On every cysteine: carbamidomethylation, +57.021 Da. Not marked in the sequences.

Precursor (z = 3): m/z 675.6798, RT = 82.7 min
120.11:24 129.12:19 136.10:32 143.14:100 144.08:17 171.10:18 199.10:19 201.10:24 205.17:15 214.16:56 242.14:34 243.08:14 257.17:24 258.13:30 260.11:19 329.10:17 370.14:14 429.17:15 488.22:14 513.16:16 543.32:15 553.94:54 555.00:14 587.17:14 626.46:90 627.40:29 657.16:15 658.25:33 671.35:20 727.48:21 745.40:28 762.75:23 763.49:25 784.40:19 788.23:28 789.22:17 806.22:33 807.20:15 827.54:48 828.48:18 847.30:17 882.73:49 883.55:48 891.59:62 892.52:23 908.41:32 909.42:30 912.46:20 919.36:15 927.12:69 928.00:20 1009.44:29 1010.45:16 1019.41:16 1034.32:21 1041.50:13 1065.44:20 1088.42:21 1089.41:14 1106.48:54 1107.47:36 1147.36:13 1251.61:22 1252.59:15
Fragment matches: 553.94 [y10++]; 1106.48 [y10+]; 1107.47 [y10+ 13C]; 242.14 [y2-H2O+]; 806.22 [b7+]; 658.25 [y6+]; 908.41 [y8+]; 136.10 [Imm-Y]; 1009.44 [y9+]; 788.23 [b7-H2O+]; 745.40 [y7+]; 120.11 [Imm-F]; 260.11 [y2+]; 329.10 [b3-H2O+]; 1010.45 [y9+ 13C]; 919.36 [b8+]; 807.20 [b7+ 13C]; 587.17 [b5-NH3+]; 488.22 [y4+]
Call: QFAEQSDIPTYSGLLDLK [high]
Molecular formula: C91H141N21O31
Calculated mass: 2024.0102 Da
Intensity explained: 30%
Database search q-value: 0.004
Protein: Glycosyl hydrolase family 13 catalytic domain-containing protein (A0A913XXK1)
Position in protein: 331-348
Order taken from the database: Q1-D7, G13-L14, L15-D16, L17-K18

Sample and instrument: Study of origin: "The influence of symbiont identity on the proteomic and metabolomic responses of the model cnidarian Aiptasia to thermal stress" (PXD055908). The sample comes from Exaiptasia diaphana. The enzyme used for digestion was trypsin. The mass spectrometer used was Orbitrap Fusion Lumos, with HCD as the fragmentation method. Expect fragment mass errors of up to 0.5 m/z.